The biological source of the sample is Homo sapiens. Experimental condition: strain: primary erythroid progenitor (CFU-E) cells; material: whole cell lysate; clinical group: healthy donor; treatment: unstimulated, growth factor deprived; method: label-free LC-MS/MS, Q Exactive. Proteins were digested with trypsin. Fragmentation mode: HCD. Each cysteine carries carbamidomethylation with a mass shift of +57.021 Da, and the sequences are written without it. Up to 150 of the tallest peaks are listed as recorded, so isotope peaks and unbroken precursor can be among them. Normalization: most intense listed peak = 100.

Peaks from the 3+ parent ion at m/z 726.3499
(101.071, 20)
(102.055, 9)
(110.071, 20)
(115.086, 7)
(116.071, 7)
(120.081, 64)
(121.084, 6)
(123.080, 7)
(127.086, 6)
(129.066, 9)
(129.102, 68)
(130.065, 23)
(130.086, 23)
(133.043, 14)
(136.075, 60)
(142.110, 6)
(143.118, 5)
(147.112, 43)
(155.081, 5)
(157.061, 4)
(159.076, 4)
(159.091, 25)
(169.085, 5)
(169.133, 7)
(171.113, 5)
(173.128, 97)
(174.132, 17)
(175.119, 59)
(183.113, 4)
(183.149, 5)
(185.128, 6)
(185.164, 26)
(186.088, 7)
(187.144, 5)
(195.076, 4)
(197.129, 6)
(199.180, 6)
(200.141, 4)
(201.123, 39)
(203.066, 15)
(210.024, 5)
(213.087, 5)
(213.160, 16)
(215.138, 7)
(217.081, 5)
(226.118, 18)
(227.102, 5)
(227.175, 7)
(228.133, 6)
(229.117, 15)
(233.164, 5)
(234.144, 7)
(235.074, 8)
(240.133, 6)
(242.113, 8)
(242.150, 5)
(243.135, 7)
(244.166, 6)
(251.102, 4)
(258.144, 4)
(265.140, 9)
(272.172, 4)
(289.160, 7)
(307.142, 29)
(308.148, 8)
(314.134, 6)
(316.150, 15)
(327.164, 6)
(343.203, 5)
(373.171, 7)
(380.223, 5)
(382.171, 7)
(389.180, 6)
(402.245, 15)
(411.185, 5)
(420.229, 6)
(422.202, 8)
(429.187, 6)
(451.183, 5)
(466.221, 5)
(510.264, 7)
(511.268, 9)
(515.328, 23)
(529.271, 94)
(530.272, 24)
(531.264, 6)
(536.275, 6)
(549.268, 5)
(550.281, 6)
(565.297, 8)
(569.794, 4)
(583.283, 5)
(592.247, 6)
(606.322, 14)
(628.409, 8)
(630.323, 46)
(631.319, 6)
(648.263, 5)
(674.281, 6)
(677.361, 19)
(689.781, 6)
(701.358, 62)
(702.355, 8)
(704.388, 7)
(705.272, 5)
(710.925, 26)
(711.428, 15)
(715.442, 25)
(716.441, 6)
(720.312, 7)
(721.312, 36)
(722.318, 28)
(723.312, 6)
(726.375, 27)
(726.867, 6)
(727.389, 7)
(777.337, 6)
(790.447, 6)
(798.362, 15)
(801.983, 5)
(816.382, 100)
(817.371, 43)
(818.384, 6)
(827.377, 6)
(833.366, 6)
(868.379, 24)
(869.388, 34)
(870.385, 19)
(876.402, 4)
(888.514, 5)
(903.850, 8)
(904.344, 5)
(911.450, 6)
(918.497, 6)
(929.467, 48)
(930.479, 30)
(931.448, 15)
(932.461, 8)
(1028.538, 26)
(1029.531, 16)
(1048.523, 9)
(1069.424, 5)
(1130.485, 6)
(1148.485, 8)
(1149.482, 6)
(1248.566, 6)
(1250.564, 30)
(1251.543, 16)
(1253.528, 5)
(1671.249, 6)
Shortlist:
  SDLGPSYGGWQVLDATPQER as its M+1 isotope - highly likely, 90%
Formula: C95H142N26O33
Backbone bonds with an ion: 12 of 19
Ions assigned:
y1	175.119
y4	529.271
y4 2+	265.140
y5	630.323
y6	701.358
y7	816.382
y8	929.467
y9	1028.538
b2	203.066
b3	316.150
b4	373.171
b7	720.312
b8	777.337
b11	1148.485
y4-H2O	511.268
y7-H2O	798.362
y8-H2O	911.450
y10-H2O 2+	569.794
b11-H2O	1130.485
internal-GPS	242.113
internal-TPQ	327.164
internal-GGWQ	429.187
imm(Q)	101.071
imm(E)	102.055
imm(Y)	136.075
imm(W)	159.091
y4 M+1	530.272
y6 M+1	702.355
b7 M+1	721.312
b7 M+2	722.318
b11 M+1	1149.482